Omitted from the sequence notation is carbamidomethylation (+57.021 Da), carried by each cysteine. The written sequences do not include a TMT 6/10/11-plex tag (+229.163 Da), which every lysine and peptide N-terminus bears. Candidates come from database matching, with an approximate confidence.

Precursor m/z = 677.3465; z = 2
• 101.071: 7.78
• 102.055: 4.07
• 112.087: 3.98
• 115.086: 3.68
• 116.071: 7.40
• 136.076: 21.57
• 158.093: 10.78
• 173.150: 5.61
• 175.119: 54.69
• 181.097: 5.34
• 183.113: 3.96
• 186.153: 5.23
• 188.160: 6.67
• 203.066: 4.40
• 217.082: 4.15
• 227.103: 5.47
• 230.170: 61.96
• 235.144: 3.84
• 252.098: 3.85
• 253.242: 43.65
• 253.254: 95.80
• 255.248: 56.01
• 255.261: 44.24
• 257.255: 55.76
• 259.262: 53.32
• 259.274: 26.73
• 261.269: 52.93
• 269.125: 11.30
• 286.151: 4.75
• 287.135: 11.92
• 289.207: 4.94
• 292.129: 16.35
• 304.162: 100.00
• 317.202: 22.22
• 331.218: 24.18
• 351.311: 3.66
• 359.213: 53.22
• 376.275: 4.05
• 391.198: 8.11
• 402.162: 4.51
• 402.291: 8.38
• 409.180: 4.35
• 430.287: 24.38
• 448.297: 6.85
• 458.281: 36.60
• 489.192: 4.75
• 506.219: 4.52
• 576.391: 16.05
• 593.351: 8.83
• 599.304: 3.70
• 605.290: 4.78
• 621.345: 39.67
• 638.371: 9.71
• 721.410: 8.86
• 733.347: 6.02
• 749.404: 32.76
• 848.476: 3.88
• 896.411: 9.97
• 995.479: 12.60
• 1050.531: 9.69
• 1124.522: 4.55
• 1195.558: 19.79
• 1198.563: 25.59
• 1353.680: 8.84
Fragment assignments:
- Imm-Q, 101.071
- Imm-E, 102.055
- Imm-R-NH3, 112.087
- Imm-Y, 136.076
- y_1-NH3, 158.093
- y_1, 175.119
- tag ion, 230.170
- y_2-H2O, 286.151
- y_2-NH3, 287.135
- y_2, 304.162
- a_1, 331.218
- b_1, 359.213
- internal VYQ, 391.198
- y_3-NH3, 402.162
- a_2, 430.287
- b_2, 458.281
- y_4-NH3, 489.192
- y_4, 506.219
- a_3, 593.351
- y_5, 605.290
- b_3, 621.345
- a_4, 721.410
- y_6, 733.347
- b_4, 749.404
- b_5, 848.476
- y_7, 896.411
- y_8, 995.479
- b_7, 1050.531
- prec, 1353.680
Possible sequences:
1) EVYQVSDER (prob. 0.99)
Modified residues: only the fixed ones
Formula: C55[13C]4H93N14[15N]O21
Calculated monoisotopic mass: 1352.6775 Da
Mass error: +0.7 ppm
Intensity explained: 48%
Cleavages seen: 7 of 8
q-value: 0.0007
Neutral mass: 1352.678 Da
Order taken from the database: S6-D7

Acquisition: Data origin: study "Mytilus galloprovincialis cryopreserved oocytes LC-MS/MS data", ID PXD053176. Sample: Mytilus galloprovincialis. Conditions of this sample: material: oocytes; multiplexed conditions: seawater control, DMSO 1.5 M, ethylene glycol 1.5 M, each cryoprotectant with flash freezing or monitored slow freezing; fraction: 1. Proteins were proteolysed with trypsin. Run on LTQ Orbitrap Elite.